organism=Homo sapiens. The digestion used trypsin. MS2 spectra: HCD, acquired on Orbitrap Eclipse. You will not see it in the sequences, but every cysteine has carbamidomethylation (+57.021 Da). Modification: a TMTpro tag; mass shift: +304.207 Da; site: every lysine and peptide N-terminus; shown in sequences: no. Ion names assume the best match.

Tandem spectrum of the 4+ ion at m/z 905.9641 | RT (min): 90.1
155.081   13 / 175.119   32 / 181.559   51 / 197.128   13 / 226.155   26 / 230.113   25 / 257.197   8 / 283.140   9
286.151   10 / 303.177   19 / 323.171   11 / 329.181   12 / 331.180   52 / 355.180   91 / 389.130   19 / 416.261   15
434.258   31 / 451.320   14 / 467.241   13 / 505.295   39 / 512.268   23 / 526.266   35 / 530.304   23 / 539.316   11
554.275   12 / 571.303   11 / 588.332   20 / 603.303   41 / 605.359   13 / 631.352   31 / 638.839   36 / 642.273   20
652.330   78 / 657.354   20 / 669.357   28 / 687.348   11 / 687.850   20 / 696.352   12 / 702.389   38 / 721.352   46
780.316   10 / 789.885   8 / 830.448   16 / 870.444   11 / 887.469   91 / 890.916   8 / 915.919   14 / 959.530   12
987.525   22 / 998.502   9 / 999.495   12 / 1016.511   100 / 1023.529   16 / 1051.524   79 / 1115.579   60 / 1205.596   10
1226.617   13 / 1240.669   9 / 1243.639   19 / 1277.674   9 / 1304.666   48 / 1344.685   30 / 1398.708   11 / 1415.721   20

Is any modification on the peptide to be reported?
None.

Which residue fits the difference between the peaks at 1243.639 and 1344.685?
The gap is 101.046, which matches threonine (T), residue mass 101.048.

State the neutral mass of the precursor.
Subtract 1.00728 from the m/z and multiply the result by 4: 3619.827 Da.

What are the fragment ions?
PG internal 155.081, y1+ 175.119, TQ internal 230.113, y2-NH3+ 286.151, y2+ 303.177, TQV internal 329.181, MCP internal 389.130, y3+ 416.261, b6++ 526.266, y4+ 530.304, b8++ 603.303, y5+ 631.352, b10-H2O++ 687.348, b10-NH3++ 687.850, b10++ 696.352, y6+ 702.389, y7+ 830.448, y8-NH3+ 870.444, y8+ 887.469, y9-H2O+ 998.502, y9+ 1016.511, b6+ 1051.524, y10+ 1115.579, y11-NH3+ 1226.617, y11+ 1243.639, b9+ 1304.666, y12+ 1344.685, y13-NH3+ 1398.708, y13+ 1415.721

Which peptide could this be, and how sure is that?
#1 VREAMCPGVSGEDSSLLLATQVEGQATNLQR (almost certain, 99%)